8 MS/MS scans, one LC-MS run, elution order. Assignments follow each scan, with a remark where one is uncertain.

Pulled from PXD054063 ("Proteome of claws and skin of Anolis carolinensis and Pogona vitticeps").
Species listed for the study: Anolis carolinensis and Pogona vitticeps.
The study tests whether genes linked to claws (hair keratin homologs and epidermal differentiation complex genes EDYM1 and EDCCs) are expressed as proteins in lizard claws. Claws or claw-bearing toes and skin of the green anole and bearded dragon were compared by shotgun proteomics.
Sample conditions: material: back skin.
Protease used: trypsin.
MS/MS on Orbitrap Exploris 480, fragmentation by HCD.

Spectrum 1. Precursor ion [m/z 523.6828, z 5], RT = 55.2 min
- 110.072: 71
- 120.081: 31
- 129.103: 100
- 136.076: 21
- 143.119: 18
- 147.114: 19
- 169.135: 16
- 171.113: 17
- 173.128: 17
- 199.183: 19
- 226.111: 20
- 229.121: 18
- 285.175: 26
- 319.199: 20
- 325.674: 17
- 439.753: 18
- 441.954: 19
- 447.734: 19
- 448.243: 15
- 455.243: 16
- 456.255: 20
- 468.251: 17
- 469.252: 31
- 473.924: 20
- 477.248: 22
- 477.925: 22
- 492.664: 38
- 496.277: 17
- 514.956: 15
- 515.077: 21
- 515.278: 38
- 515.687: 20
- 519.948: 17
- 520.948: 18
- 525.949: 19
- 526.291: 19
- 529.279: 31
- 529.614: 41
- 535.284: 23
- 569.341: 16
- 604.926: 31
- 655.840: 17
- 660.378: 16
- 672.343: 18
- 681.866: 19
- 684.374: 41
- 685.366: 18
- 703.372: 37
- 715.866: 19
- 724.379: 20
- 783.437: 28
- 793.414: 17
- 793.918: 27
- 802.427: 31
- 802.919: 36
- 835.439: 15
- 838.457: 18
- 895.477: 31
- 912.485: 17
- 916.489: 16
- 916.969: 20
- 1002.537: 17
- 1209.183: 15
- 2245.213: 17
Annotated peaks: 110.072 imm(H), 129.103 a1, 147.114 y1, 229.121 int(LD), 285.175 y5++, 319.199 y3, 325.674 b5++, 447.734 y8-H2O++, 456.255 y4, 469.252 b12+++, 496.277 b8++, 526.291 int(PTVEV), 535.284 b14+++, 569.341 y5, 681.866 y13-H2O++, 684.374 y6, 703.372 b12++, 783.437 y7, 793.414 b14-H2O++, 793.918 b14-NH3++, 802.427 b14++, 912.485 y8, 916.489 b16++
Putative IDs: {"(+43.01)-IHAREILDSRGNPTVEVDLHTAK": "80%"}

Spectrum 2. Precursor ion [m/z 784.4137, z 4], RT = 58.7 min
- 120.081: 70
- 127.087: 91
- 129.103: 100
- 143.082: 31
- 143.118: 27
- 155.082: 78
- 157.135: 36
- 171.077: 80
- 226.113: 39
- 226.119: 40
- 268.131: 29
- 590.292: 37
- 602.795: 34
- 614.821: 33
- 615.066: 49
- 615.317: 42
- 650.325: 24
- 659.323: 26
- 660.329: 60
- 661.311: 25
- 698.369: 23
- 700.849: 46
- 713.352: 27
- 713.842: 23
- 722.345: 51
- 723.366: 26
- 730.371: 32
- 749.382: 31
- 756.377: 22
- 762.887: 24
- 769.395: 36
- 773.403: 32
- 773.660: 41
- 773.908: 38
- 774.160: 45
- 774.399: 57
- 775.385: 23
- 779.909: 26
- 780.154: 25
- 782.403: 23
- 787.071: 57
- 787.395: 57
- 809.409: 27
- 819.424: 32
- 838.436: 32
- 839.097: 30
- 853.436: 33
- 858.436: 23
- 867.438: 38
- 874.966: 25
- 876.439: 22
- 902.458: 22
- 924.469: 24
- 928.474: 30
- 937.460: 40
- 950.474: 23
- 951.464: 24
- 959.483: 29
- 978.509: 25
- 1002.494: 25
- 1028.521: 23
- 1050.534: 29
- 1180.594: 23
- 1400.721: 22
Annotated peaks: 129.103 y1-H2O, 157.135 a2, 590.292 b10++, 650.325 y5, 660.329 b12-H2O++, 661.311 b6, 713.352 y13-H2O++, 713.842 y13-NH3++, 722.345 y13++, 756.377 b7-H2O, 773.403 b14-H2O++, 773.908 b14-H2O++ isotope, 774.399 b7, 779.909 p-H2O++++, 780.154 p-NH3++++, 782.403 b14++, 787.395 y6, 937.460 b8, 978.509 y18++, 1002.494 y9, 1050.534 b9
Putative IDs: {"ALSDHHIYLEGTLLKPNMVTGGHAC(+57.02)TK(+43.01)K": "35%"}

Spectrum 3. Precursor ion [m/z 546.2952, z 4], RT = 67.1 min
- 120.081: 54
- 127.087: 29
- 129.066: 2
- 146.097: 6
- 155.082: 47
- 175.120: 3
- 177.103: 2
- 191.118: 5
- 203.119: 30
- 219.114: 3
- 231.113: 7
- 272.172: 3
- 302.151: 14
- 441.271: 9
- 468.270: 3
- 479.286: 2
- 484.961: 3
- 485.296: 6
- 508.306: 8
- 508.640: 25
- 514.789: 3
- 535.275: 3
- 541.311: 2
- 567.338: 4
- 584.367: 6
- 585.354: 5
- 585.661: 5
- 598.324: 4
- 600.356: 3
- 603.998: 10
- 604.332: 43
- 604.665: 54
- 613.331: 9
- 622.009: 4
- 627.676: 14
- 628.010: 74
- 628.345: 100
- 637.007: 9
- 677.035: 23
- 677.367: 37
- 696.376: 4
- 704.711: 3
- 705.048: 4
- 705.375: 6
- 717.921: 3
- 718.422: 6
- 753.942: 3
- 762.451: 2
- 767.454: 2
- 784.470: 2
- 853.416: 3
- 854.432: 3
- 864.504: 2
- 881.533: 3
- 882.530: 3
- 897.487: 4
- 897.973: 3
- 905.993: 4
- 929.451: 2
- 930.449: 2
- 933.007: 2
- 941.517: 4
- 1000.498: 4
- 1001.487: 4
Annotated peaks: 120.081 imm(F), 127.087 a2, 155.082 b2, 175.120 y1, 272.172 y2, 302.151 b3, 441.271 y8++, 468.270 y4-NH3, 485.296 y4, 508.306 y14+++, 567.338 y5-NH3, 584.367 y5, 603.998 y17+++, 627.676 y18+++, 717.921 y13-NH3++, 767.454 y7-NH3, 864.504 y8-NH3, 881.533 y8, 882.530 y8 isotope
Putative IDs: {"(+26.02)-AGFAGDDAPRAVFPSIVGRPR": "85%"}
Theoretical neutral mass: 2181.1443 Da

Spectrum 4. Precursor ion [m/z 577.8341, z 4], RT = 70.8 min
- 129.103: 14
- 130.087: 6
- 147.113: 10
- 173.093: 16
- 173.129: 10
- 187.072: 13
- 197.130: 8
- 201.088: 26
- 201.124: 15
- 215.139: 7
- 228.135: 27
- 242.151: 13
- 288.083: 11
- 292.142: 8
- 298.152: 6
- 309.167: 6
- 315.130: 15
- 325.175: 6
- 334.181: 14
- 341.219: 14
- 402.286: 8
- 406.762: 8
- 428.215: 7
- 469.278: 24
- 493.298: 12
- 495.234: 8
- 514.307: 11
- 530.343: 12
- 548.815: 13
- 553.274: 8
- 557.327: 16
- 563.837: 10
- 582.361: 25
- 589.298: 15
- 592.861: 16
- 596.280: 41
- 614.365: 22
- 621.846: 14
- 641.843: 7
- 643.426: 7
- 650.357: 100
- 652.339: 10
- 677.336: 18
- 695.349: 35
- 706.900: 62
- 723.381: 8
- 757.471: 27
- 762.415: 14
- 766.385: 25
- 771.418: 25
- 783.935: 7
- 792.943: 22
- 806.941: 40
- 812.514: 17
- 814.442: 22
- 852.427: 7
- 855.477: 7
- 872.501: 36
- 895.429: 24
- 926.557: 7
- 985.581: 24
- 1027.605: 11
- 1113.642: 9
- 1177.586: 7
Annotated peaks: 129.103 y1-H2O, 130.087 y1-NH3, 147.113 y1, 228.135 b2, 288.083 int(GDD), 341.219 b3, 406.762 y6++, 469.278 b4, 514.307 y8++, 563.837 y9++, 582.361 b5, 614.365 y10++, 812.514 y6, 814.442 y14++, 926.557 y7, 1027.605 y8
Putative IDs: {"VQIQIVGDDLTVTNPK(+43.01)RIQK": "80%"}

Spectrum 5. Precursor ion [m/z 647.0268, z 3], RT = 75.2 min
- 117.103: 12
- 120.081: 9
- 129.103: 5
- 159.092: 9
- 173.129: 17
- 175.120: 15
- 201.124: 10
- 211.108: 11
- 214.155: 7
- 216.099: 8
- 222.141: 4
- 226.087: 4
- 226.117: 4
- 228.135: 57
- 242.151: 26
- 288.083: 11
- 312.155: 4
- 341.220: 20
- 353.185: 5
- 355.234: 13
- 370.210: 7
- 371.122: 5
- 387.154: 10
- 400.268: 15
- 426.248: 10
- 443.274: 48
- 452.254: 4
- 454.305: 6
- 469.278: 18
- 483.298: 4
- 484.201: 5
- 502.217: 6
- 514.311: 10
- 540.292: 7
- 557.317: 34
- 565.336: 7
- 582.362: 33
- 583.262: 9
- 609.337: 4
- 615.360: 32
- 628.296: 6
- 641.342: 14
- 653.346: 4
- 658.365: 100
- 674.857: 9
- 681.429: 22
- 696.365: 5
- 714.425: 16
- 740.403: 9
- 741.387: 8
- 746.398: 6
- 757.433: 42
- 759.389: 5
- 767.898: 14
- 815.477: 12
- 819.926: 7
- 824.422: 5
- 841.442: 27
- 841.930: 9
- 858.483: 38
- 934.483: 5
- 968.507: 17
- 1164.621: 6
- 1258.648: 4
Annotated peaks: 173.129 int(TV-CO), 175.120 y1, 201.124 int(TV), 211.108 b2-NH3, 214.155 int(QI-CO), 216.099 int(TN), 222.141 y3++, 228.135 b2, 242.151 int(QI), 288.083 int(GDD), 341.220 b3, 355.234 int(IQI), 370.210 int(QIQ), 387.154 int(VGDD), 426.248 y3-NH3, 443.274 y3, 452.254 b4-NH3, 454.305 int(IQIV), 469.278 b4, 540.292 y4-NH3, 557.317 y4, 565.336 b5-NH3, 582.362 b5, 658.365 y5, 681.429 b6, 740.403 y6-NH3, 757.433 y6, 858.483 y7, 968.507 b9, 1164.621 b11-H2O, 1258.648 y11
Putative IDs: {"VQIQIVGDDLTVTNPK(+43.01)R": "90%"}
Theoretical neutral mass: 1938.0534 Da; Taxon: Pogona vitticeps

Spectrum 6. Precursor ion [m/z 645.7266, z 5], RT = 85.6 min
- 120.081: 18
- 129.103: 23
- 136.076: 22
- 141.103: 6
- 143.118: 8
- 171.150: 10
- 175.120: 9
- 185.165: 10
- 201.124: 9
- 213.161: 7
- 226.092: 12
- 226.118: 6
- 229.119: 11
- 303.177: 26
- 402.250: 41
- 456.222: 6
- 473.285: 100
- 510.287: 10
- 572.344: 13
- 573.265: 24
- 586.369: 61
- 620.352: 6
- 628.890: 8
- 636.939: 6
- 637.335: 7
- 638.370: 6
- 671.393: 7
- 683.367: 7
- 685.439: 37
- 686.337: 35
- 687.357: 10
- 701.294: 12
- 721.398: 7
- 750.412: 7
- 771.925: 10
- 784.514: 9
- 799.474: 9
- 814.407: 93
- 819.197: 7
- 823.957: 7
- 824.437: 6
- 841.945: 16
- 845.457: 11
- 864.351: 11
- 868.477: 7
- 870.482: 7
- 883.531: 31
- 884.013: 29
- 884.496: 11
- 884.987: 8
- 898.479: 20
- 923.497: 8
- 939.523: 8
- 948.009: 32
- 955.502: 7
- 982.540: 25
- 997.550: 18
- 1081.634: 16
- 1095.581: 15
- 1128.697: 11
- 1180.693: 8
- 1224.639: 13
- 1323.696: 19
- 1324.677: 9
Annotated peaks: 120.081 imm(F), 129.103 y1-H2O, 136.076 imm(Y), 201.124 y2-NH3, 620.352 y12++, 701.294 b7, 721.398 y14++, 771.925 y15++, 845.457 y16++, 864.351 b8, 923.497 y18++, 982.540 y10, 1323.696 y13-NH3
Putative IDs: {"WADAGAEYVVESTGVFTTTEKASAHLK(+43.01)GGAK": "25%", "WADAGAEYVVESTGVFTTTEKASAHLKGGAK(+43.01)": "10%"}
Too few site-determining ions to place the modification firmly.

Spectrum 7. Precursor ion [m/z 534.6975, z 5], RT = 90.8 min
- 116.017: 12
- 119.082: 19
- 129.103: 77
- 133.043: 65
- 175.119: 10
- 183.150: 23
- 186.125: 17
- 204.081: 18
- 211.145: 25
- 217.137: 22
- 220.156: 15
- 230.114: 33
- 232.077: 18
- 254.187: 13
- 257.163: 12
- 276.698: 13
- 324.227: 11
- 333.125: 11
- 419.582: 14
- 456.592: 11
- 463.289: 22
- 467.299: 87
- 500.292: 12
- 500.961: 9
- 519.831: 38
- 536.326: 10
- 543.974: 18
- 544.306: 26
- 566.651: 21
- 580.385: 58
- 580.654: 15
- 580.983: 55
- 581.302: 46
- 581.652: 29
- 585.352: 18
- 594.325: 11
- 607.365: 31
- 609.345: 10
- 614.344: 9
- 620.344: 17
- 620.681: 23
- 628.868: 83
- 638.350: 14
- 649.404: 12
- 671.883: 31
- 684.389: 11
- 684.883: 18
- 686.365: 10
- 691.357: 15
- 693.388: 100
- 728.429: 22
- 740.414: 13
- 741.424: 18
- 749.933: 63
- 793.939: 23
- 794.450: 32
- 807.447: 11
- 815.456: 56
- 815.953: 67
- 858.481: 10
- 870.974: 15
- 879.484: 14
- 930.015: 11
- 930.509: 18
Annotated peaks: 133.043 imm(C(cam)), 175.119 y1, 183.150 int(PI-CO), 186.125 int(GK), 204.081 int(C(+57.02)A-CO), 211.145 int(PI), 230.114 int(TQ), 232.077 int(C(+57.02)A), 257.163 b3, 324.227 int(PII), 333.125 int(C(+57.02)AT), 419.582 y10+++, 463.289 y7++, 467.299 b5, 500.292 y12+++, 519.831 y8++, 543.974 y13+++, 544.306 y13+++ isotope, 580.385 b6, 585.352 y9++, 609.345 y5-NH3, 620.344 y15+++, 620.681 y15+++ isotope, 628.868 y10++, 684.389 y11-H2O++, 684.883 y11-NH3++, 693.388 y11++, 740.414 b7, 741.424 y12-NH3++, 749.933 y12++, 815.456 y13++, 815.953 y13++ isotope, 870.974 y14-NH3++, 879.484 y14++, 930.015 y15++, 930.509 y15++ isotope
Putative IDs: {"AGKPIIC(+57.02)ATQMLESMIK(+43.01)KPRPTR": "60%", "AGKPIIC(+57.02)ATQMLESMIKK(+43.01)PRPTR": "30%"}
Too few site-determining ions to place the modification firmly.

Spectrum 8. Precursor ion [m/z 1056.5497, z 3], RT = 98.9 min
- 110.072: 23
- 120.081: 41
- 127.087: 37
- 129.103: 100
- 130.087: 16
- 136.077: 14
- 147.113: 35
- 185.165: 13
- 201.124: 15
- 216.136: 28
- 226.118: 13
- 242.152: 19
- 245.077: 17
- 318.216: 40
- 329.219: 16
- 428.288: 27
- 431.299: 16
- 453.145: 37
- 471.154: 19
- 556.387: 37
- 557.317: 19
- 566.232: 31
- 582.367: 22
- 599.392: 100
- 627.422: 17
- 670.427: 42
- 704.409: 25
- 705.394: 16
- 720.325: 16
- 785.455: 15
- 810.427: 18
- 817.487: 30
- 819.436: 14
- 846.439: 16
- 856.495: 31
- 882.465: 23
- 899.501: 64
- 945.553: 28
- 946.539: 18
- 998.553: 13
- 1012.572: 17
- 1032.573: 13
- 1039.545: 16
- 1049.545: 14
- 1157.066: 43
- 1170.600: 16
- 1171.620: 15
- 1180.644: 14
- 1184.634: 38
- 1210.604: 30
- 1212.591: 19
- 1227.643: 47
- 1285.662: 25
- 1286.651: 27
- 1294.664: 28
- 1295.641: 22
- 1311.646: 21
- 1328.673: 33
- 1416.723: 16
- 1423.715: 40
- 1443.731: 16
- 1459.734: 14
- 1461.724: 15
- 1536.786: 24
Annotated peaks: 120.081 imm(F), 129.103 y1-H2O, 130.087 y1-NH3, 147.113 y1, 216.136 b2, 242.152 int(LQ), 245.077 int(DE), 318.216 y2, 329.219 b3, 428.288 b4, 431.299 y3, 582.367 y5-NH3, 599.392 y5, 670.427 y6, 704.409 b6, 785.455 y7, 810.427 b14-H2O++, 817.487 b7, 819.436 b14++, 846.439 b15-NH3++, 882.465 y8-NH3, 899.501 y8, 945.553 b8, 998.553 y9, 1032.573 b9, 1170.600 y11, 1210.604 y12-NH3, 1227.643 y12, 1294.664 b11, 1311.646 y13-NH3, 1328.673 y13, 1423.715 b12, 1459.734 y14, 1536.786 b13
Putative IDs: {"SKIVEFLQSFDEITAMTGDGVNDAPALK(+43.01)K": "90%"}
Theoretical neutral mass: 3166.5856 Da